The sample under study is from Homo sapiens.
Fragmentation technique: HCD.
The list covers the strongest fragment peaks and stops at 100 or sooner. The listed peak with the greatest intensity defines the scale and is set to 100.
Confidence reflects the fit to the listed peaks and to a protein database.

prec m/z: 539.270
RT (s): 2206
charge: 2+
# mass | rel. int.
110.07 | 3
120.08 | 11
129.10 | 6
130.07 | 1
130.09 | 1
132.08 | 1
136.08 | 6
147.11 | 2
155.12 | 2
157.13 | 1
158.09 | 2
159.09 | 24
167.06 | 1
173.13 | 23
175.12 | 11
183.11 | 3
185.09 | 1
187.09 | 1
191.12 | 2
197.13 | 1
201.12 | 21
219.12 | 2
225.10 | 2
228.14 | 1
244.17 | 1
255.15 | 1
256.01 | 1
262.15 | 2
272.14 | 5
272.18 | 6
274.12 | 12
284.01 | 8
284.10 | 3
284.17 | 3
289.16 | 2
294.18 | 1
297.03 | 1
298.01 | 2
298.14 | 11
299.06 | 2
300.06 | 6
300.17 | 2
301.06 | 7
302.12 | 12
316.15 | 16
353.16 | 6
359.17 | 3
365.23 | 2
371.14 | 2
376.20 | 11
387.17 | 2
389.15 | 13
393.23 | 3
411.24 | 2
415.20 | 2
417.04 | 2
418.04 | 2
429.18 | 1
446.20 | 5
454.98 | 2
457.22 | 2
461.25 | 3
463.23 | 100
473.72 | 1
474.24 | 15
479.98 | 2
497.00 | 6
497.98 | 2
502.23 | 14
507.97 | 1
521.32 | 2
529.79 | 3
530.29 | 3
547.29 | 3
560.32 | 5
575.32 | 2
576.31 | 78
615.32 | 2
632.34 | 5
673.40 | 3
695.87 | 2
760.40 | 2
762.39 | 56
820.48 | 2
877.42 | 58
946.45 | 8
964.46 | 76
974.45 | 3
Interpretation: ISDWISSNR
Probability: 0.90
Other candidates: nothing close
Molecular formula: C46H72N14O16
Intensity explained: 79%
Taxon: Homo sapiens
Measured neutral mass: 1076.525 Da
Residues the ladder does not order: none
Peak identities:
| m/z | ion |
|---|---|
| 158.09 | y1-NH3 |
| 159.09 | immonium W |
| 173.13 | a2 |
| 175.12 | y1 |
| 183.11 | b2-H2O |
| 201.12 | b2 |
| 272.14 | y2-NH3 |
| 272.18 | int(WI-CO) |
| 274.12 | int(DW-CO) |
| 289.16 | y2 |
| 298.14 | b3-H2O |
| 300.17 | int(WI) |
| 302.12 | int(DW) |
| 316.15 | b3 |
| 359.17 | y3-NH3 |
| 371.14 | int(SDW-H2O) |
| 376.20 | y3 |
| 389.15 | int(SDW) |
| 415.20 | int(DWI) |
| 446.20 | y4-NH3 |
| 463.23 | y4 |
| 473.72 | y8-H2O++ |
| 474.24 | a4 |
| 502.23 | b4 |
| 576.31 | y5 |
| 615.32 | b5 |
| 762.39 | y6 |
| 877.42 | y7 |
| 946.45 | y8-H2O |
| 964.46 | y8 |